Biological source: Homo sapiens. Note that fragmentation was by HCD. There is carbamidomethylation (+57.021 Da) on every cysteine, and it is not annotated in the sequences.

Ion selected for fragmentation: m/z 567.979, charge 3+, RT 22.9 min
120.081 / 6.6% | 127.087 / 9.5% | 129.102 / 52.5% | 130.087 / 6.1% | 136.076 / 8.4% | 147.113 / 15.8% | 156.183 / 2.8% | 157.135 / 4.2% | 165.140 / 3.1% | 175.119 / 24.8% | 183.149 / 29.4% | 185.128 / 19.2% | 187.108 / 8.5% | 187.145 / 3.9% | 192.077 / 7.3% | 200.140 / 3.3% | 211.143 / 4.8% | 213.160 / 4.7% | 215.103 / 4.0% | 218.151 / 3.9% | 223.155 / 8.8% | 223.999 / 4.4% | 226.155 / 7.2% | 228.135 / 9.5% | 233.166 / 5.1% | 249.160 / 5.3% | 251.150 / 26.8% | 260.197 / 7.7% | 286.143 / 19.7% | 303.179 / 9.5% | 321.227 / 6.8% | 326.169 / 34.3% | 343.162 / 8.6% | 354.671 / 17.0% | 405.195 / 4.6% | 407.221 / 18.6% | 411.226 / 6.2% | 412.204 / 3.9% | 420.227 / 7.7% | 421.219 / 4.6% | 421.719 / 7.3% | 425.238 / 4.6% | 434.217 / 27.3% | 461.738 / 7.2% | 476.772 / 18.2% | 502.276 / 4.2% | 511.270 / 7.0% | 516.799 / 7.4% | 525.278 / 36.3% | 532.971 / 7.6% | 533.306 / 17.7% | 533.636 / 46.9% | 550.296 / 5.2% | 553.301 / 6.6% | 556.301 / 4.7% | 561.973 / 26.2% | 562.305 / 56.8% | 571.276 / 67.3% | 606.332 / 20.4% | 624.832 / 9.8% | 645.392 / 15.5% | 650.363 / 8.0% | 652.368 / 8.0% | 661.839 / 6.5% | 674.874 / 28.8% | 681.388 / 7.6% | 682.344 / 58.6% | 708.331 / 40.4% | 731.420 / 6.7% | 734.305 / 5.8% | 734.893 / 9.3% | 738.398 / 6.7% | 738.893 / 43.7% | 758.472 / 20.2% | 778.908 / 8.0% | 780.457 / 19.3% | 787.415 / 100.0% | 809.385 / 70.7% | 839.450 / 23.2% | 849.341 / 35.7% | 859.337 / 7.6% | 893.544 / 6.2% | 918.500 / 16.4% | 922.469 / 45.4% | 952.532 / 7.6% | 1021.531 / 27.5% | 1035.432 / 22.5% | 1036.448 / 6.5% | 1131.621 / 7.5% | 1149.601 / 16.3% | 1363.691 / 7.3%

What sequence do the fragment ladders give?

A neutral mass of 1700.915 Da follows from the precursor at m/z 567.979 with charge 3+.

Take water plus a proton (19.018) as the start and read the y series from the C-terminus:
y1 175.119: +156.101 = R
y2 303.179: +128.060 = Q
y3 434.217: +131.038 = M
y4 571.276: +137.059 = H
y5 708.331: +137.055 = H
y6 809.385: +101.054 = T
y7 922.469: +113.084 = L/I
y8 1021.531: +99.062 = V
y9 1149.601: +128.070 = Q
y11 1363.691: +214.090 = a gap that fits D + V (order open)
Gap from the last y ion to MH+: 338.23 = a gap, not read here

Series: b; read from: N-terminus; start: a proton (1.007):
b2 226.155: +225.148 = a gap that fits K + P (order open)
b? 681.388: +455.233 = a gap, not read here
b? 780.457: +99.069 = V
b? 893.544: +113.087 = L/I

Given the precursor mass, the b ion at 226.155 and the y ion at 1363.691 break bonds that are 113.08 apart: L/I

Partial sequence: [225.148]L[214.090]QVLTHHMQR. Leu and Ile weigh the same, so both are written L.

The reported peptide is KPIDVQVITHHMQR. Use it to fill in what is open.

The gap of 225.148 is KP, calculated 225.148.
The gap of 214.090 is DV, calculated 214.095.
Peptide mass: 1700.914 Da (calculated).

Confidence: very high
Interpreted peaks:
* 787.415 = y13++
* 809.385 = y6
* 571.276 = y4
* 682.344 = y11++
* 562.305 = precursor-NH3+++
* 922.469 = y7
* 738.893 = y12++
* 708.331 = y5
* 525.278 = y13+++
* 326.169 = internal-PID
* 183.149 = internal-PI-CO
* 1021.531 = y8
* 434.217 = y3
* 561.973 = precursor-H2O+++
* 175.119 = y1
* 286.143 = y4++
* 780.457 = b7
* 354.671 = y5++
* 1149.601 = y9
* 624.832 = y10++
* 228.135 = internal-VQ
* 303.179 = y2
* 343.162 = internal-DVQ
* 187.108 = internal-DV-CO
* 778.908 = y13-NH3++
* 652.368 = internal-PIDVQV
* 681.388 = b6
* 1363.691 = y11
* 461.738 = y7++
* 226.155 = b2
* 511.270 = y8++
* 321.227 = b3-H2O
* 553.301 = internal-PIDVQ
* 893.544 = b8
* 211.143 = internal-PI
* 213.160 = internal-VI
* 405.195 = y6++
* 425.238 = internal-PIDV
* 502.276 = y8-H2O++
* 215.103 = internal-DV
* 200.140 = internal-VQ-CO